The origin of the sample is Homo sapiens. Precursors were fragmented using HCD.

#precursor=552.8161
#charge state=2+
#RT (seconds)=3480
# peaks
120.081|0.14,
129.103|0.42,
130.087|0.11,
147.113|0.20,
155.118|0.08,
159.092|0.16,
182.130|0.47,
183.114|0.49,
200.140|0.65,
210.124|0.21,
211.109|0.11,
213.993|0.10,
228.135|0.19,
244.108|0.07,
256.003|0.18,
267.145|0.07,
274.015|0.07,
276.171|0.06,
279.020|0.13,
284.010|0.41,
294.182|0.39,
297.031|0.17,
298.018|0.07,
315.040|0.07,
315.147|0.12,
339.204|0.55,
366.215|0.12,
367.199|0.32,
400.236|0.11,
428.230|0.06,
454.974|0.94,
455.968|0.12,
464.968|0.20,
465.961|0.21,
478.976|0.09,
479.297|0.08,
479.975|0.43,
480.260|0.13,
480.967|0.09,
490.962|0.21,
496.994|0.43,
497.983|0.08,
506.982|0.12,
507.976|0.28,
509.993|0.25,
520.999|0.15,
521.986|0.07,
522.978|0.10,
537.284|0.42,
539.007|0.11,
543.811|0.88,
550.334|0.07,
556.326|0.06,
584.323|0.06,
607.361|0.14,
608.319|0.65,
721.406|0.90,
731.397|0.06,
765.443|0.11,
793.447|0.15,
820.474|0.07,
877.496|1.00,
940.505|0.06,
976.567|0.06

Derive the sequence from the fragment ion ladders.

The precursor's neutral mass is 1103.618 Da, given m/z 552.8161 and charge 2+.

Start at 19.018 (water plus a proton) and follow the y series from the C-terminus:
y1 147.113: +128.095 = K
y2 294.182: +147.069 = F
y3 480.260: +186.078 = W
y4 537.284: +57.024 = G
y5 608.319: +71.035 = A
y6 721.406: +113.087 = L/I
y7 820.474: +99.068 = V
y8 877.496: +57.022 = G
y9 976.567: +99.071 = V
From the last y ion to the whole peptide (MH+): 128.06 = Q

Peptide match QVGVLAGWFK; calc. mass 1103.613 Da. Caveat: nothing in these steps tells L from I.

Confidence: almost certain, 99%
Assigned peaks: 147.113 (y1); 294.182 (y2); 480.260 (y3); 537.284 (y4); 608.319 (y5); 721.406 (y6); 820.474 (y7); 877.496 (y8); 976.567 (y9); 228.135 (b2); 129.103 (y1-18); 130.087 (y1-17); 276.171 (y2-18); 210.124 (b2-18); 211.109 (b2-17); 267.145 (b3-18); 366.215 (b4-18); 367.199 (b4-17); 479.297 (b5-18); 550.334 (b6-18); 607.361 (b7-18); 940.505 (b9-18); 200.140 (a2); 543.811 (p-18^2); 244.108 (GW internal); 315.147 (AGW internal); 428.230 (LAGW internal); 120.081 (imm. F); 159.092 (imm. W)